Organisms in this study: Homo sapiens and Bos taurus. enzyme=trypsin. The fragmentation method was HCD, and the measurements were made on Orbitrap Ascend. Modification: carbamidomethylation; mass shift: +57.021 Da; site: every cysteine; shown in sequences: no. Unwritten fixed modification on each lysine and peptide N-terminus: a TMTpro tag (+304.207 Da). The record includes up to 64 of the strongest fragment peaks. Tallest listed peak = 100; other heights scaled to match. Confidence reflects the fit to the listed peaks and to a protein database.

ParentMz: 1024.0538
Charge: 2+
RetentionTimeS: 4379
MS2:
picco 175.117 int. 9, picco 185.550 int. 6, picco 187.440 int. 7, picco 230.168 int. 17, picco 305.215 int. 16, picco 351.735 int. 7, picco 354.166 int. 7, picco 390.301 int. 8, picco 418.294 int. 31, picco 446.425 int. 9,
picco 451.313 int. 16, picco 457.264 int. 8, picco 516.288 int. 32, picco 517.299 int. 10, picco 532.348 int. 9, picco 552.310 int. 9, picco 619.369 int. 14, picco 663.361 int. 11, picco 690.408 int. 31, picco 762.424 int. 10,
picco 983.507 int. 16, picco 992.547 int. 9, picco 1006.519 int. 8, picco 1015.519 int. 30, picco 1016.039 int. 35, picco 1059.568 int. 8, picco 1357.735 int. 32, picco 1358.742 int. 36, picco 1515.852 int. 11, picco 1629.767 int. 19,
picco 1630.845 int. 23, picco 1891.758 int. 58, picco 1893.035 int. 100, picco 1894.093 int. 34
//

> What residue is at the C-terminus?
Residue: arginine (R).

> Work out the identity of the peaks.
175.117  y1 +R
516.288  y4 +PPF
663.361  y5 +F
762.424  y6 +V
418.294  b1 +I
619.369  b3 +NS
690.408  b4 +A
390.301  a1

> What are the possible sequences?
INSAPQQIEVFPPFR (confident, 99%)

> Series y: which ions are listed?
y1, y4, y5 and y6.

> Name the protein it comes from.
Nuclear pore membrane glycoprotein 210 (NUP210, Q8TEM1, Homo sapiens), residues 1068 to 1082 (other genes whose proteins hold it: 1).

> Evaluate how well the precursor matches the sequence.
Calc. m/z 1024.0684, error -14.3 ppm.